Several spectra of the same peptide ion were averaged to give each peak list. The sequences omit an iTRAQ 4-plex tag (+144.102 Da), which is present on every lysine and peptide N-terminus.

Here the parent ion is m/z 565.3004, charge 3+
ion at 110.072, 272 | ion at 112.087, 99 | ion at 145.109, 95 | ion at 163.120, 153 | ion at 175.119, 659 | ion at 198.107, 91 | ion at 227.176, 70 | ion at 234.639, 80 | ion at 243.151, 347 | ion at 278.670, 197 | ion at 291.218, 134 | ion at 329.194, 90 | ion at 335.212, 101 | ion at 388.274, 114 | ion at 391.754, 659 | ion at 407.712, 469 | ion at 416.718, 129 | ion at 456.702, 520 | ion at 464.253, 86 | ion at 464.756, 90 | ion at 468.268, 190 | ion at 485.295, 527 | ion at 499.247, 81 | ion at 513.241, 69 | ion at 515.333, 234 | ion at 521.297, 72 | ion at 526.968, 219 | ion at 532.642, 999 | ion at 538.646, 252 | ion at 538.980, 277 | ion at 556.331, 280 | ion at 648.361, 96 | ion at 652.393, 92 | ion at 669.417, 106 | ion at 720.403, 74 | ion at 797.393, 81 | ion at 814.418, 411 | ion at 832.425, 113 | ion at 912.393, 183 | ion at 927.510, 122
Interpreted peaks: 112.09: imm R-NH3, 145.11: intact tag, 175.12: y1, 227.18: int. IL, 234.64: y4-NH3^2, 243.15: y4^2, 278.67: y5^2, 335.21: y6^2, 391.75: y7^2, 407.71: b6-H3PO4^2, 456.70: b6^2, 464.25: b7-H3PO4^2, 464.76: b7-H3PO4^2 13C, 468.27: y4-NH3, 485.30: y4, 513.24: b7^2, 532.64: parent-H3PO4^3, 556.33: y5, 648.36: y12-H3PO4^2, 652.39: y6-NH3, 669.42: y6, 814.42: b6-H3PO4, 912.39: b6, 927.51: b7-H3PO4
Peptide call: RESS[+79.9663]LDILAPGRR [low] or RES[+79.9663]SLDILAPGRR [low]
Localization is not certain.

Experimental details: The sample comes from Mus musculus. These are HCD spectra.